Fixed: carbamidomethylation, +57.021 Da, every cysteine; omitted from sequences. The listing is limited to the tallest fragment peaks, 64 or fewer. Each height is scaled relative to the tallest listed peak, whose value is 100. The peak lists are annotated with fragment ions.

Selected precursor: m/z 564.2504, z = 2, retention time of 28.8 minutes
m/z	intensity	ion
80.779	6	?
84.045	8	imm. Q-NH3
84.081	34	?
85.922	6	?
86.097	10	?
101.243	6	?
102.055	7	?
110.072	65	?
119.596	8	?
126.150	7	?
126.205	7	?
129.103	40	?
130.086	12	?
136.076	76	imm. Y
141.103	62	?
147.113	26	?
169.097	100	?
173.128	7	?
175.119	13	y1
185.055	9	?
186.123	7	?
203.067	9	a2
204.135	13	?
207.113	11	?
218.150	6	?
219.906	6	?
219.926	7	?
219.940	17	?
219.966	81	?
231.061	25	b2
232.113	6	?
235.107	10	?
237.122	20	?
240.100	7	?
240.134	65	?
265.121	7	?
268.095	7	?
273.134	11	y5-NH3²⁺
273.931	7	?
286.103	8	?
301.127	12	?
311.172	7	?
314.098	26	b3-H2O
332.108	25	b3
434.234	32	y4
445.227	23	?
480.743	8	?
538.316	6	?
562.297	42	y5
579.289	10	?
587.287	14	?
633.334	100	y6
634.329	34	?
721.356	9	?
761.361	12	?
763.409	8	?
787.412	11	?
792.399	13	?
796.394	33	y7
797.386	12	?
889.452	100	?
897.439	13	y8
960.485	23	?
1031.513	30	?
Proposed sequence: DDTYAQSATR, probability 99%
Mods: none
Elemental formula: C45H70N14O20
Error: -2.5 ppm
Explained intensity: 29%
Organism: Drosophila melanogaster
Neutral mass: 1126.486 Da

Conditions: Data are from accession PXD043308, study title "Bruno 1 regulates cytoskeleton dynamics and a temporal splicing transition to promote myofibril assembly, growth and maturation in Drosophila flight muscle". organism=Drosophila melanogaster. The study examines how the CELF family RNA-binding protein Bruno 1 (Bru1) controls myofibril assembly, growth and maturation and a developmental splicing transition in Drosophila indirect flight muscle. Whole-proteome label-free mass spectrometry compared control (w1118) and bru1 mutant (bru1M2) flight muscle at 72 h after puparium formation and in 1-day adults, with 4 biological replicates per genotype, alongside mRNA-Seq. Sample conditions: material: flight muscle. enzyme=trypsin. Instrument = Q Exactive HF; fragmentation = HCD.